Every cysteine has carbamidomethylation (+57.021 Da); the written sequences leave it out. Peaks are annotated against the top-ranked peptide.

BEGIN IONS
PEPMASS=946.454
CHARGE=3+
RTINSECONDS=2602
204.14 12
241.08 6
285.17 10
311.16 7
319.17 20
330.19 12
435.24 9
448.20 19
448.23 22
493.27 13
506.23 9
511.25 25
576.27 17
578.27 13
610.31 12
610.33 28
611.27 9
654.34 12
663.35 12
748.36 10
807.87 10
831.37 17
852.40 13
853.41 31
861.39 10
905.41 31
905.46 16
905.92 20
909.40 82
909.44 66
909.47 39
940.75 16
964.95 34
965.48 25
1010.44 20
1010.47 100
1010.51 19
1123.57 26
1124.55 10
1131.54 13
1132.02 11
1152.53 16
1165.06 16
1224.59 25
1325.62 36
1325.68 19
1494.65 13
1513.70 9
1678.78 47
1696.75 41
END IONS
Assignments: [(204.14, "y2"), (330.19, "b3-H2O"), (448.20, "y4"), (511.25, "b4"), (610.33, "b5"), (654.34, "y12-H2O²⁺"), (663.35, "y12²⁺"), (852.40, "y7"), (853.41, "b7"), (909.44, "y8"), (940.75, "precursor-NH3³⁺"), (1010.47, "y9"), (1123.57, "y10"), (1124.55, "a10"), (1152.53, "b10"), (1224.59, "y11"), (1325.68, "y12"), (1494.65, "b13-H2O"), (1696.75, "b15-H2O")]
ID: VTFYVNENGQCSLTTITGYLQEDGK
P(correct): 99%
PTMs: only the fixed ones
Matched intensity: 45%
Protein: Odorant-binding protein 1a (Obp1a, Q9D3H2)
Precursor neutral mass: 2836.340 Da
Residues whose order the peaks leave open: V1-Y4, N6-E7, N8-Q10, C11-L13, Y19-Q21, E22-D23, G24-K25

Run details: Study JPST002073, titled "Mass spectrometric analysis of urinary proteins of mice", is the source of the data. Taxonomy: Mus musculus. Mouse urinary proteins analysed by semiquantitative LC-MS/MS on a TripleTOF 5600. Recorded for this sample: material: urine. Digest: trypsin. MS instrument: TripleTOF 5600.